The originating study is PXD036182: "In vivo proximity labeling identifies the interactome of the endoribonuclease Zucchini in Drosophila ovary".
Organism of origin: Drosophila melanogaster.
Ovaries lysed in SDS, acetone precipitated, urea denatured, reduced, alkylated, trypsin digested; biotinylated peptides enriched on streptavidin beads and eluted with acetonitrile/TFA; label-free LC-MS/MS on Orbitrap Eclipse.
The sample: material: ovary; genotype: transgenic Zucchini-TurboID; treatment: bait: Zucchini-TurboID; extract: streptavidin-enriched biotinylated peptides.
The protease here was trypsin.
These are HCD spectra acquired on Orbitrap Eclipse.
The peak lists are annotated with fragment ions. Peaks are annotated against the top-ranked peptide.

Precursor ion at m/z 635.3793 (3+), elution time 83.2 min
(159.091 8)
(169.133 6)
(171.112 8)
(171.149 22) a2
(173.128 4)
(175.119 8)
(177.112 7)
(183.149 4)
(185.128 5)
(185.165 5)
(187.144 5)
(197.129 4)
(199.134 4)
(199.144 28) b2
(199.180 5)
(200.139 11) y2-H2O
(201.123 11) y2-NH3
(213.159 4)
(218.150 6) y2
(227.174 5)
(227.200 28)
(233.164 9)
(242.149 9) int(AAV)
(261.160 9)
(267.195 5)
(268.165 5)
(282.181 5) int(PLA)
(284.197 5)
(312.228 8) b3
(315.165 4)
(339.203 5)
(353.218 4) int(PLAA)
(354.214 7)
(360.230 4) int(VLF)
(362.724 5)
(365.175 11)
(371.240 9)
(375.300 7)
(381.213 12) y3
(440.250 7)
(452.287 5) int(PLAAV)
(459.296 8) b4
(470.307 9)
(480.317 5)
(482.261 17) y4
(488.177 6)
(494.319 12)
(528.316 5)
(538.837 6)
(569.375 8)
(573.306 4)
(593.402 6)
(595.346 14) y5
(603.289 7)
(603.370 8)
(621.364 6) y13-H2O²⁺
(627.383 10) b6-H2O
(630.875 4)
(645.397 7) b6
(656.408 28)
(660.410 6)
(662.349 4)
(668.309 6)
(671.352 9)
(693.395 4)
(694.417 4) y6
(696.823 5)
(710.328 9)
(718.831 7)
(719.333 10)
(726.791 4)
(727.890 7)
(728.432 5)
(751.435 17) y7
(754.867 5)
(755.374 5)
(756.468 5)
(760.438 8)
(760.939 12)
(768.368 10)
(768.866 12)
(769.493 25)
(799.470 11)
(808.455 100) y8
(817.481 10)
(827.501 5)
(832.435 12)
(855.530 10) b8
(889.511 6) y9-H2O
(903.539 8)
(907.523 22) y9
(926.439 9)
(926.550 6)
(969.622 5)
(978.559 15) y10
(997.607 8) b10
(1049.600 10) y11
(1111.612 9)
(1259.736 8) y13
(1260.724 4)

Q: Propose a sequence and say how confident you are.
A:
  VVLFVSPLAAVGGVITYAK: 99%

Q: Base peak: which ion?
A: The ion y8 accounts for m/z 808.455: the last 8 residues (GGVITYAK), charge 1+.